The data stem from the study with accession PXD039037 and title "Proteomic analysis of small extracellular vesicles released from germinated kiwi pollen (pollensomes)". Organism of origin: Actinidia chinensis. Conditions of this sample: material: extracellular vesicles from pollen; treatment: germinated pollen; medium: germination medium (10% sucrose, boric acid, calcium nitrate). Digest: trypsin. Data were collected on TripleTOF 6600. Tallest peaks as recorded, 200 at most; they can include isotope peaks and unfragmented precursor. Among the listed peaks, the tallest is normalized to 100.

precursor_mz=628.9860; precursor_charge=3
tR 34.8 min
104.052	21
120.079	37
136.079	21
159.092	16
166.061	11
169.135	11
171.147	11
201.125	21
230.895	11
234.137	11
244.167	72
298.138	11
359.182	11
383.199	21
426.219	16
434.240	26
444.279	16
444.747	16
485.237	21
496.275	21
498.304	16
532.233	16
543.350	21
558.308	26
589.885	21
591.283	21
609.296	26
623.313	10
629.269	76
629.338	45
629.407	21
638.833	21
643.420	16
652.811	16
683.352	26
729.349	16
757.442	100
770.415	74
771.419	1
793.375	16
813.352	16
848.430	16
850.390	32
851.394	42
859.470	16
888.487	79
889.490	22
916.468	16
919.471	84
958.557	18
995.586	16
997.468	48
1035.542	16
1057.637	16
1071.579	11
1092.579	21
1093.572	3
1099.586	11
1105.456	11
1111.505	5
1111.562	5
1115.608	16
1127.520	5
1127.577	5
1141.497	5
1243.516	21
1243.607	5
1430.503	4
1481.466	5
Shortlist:
- TDKTYPSGFMDVVSIPK - firm, 99%
PTMs: none; Bonds covered: 9 of 16; Precursor neutral mass: 1883.936 Da; Order not fixed by the main ion series: T1-Y5, P6-S7, S14-I15, P16-K17
Explained peaks:
244.167 y2
444.279 y4
543.350 y5
757.442 y7
888.487 y8
444.747 y8^2
1035.542 y9
1092.579 y10
638.833 y12^2
609.296 b5
793.375 b7
850.390 b8
997.468 b9
1243.516 b11
591.283 b5-H2O
623.313 precursor-NH3^3
201.125 int. SI
104.052 Imm-M
120.079 Imm-F
889.490 y8 13C